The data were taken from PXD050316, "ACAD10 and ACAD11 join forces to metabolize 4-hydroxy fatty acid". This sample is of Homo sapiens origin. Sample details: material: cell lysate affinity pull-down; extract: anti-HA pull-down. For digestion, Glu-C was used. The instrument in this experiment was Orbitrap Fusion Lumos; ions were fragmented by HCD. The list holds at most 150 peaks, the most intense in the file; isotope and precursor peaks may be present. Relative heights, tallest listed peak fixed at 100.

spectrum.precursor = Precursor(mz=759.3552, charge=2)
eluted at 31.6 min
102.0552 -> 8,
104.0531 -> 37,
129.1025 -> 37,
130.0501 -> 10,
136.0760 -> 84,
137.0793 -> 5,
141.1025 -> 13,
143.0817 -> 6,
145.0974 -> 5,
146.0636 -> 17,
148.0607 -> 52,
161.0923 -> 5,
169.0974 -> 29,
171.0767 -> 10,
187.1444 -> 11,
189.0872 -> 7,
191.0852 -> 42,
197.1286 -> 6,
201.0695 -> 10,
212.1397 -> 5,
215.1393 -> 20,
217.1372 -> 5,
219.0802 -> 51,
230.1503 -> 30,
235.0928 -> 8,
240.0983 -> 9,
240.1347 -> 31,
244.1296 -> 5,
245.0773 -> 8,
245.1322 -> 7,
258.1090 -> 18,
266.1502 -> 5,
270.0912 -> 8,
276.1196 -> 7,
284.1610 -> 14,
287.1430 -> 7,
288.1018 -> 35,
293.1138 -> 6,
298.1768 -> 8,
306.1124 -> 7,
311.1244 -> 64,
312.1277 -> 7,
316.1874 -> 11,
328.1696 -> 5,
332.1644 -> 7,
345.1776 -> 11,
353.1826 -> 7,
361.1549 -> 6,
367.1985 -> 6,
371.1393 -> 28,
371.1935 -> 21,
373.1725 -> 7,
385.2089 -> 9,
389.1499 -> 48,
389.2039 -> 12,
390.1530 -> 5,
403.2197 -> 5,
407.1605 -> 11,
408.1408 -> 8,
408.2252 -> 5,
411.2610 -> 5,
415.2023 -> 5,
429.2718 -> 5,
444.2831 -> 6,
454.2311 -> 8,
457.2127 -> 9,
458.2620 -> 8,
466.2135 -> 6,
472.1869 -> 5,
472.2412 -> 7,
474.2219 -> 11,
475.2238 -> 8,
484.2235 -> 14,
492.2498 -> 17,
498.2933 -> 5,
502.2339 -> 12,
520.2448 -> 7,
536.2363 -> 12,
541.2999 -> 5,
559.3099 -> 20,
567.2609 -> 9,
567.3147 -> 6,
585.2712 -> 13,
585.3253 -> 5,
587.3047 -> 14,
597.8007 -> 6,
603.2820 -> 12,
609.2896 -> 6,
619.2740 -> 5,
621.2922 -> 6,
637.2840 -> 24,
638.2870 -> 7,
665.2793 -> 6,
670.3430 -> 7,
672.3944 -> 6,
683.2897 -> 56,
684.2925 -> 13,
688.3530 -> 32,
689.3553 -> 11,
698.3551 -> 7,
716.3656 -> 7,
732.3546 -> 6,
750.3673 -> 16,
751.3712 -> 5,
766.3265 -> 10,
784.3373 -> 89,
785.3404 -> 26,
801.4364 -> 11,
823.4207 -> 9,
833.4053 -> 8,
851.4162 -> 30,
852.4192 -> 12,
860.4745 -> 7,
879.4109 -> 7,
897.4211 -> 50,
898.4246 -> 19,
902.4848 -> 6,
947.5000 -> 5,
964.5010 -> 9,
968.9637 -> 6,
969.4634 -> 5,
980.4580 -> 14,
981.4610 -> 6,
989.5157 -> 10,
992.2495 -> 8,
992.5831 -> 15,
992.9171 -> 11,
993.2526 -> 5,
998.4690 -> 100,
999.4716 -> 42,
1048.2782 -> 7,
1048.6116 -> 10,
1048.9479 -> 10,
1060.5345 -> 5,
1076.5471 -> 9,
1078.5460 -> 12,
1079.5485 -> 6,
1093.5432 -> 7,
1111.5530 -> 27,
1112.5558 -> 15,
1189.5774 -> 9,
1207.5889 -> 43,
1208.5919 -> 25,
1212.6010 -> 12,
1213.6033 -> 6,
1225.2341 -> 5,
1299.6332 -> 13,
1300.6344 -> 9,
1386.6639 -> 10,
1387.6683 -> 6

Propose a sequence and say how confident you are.
MSSTLTLTKDEYE
Probability correct: 99%
Not ruled out: none

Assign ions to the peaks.
102.06 = Imm-E; 104.05 = Imm-M; 130.05 = y1-H2O; 136.08 = Imm-Y; 137.08 = Imm-Y M+1; 148.06 = y1; 161.09 = int ST-CO; 171.08 = int ST-H2O; 187.14 = int TL-CO; 189.09 = int ST; 191.09 = a2; 197.13 = int TL-H2O; 201.07 = b2-H2O; 212.14 = int TK-H2O; 215.14 = int TL; 219.08 = b2; 230.15 = int TK; 244.13 = int KD; 245.08 = int DE; 258.11 = int SST-H2O; 276.12 = int SST; 288.10 = b3-H2O; 293.11 = y2-H2O; 298.18 = int TLT-H2O; 306.11 = b3; 311.12 = y2; 312.13 = y2 M+1; 316.19 = int TLT; 345.18 = int TKD; 373.17 = int KDE; 389.15 = b4-H2O; 389.20 = int SSTL; 390.15 = b4-H2O M+1; 403.22 = int STLT; 407.16 = b4; 408.14 = int DEY; 429.27 = int TLTL; 444.28 = int TLTK; 458.26 = int LTKD; 474.22 = int TKDE; 492.25 = a5; 502.23 = b5-H2O; 520.24 = b5; 536.24 = int KDEY; 597.80 = y10-H2O(2+); 603.28 = b6-H2O; 621.29 = b6; 665.28 = y5-H2O; 683.29 = y5; 684.29 = y5 M+1; 716.37 = b7-H2O; 766.33 = y6-H2O; 784.34 = y6; 785.34 = y6 M+1; 879.41 = y7-H2O; 897.42 = y7; 898.42 = y7 M+1; 980.46 = y8-H2O; 981.46 = y8-H2O M+1; 998.47 = y8; 999.47 = y8 M+1; 1060.53 = b10-H2O; 1078.55 = b10; 1079.55 = b10 M+1; 1093.54 = y9-H2O; 1111.55 = y9; 1112.56 = y9 M+1; 1189.58 = b11-H2O; 1207.59 = b11; 1208.59 = b11 M+1; 1212.60 = y10; 1213.60 = y10 M+1; 1299.63 = y11; 1300.63 = y11 M+1; 1386.66 = y12; 1387.67 = y12 M+1

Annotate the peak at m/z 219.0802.
At m/z 219.0802 the ion is b2, which denotes the first 2 residues (MS), charge 1+.

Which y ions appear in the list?
y1, y2, y5, y6, y7, y8, y9, y10, y11 and y12.

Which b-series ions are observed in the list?
b2, b3, b4, b5, b6, b10 and b11.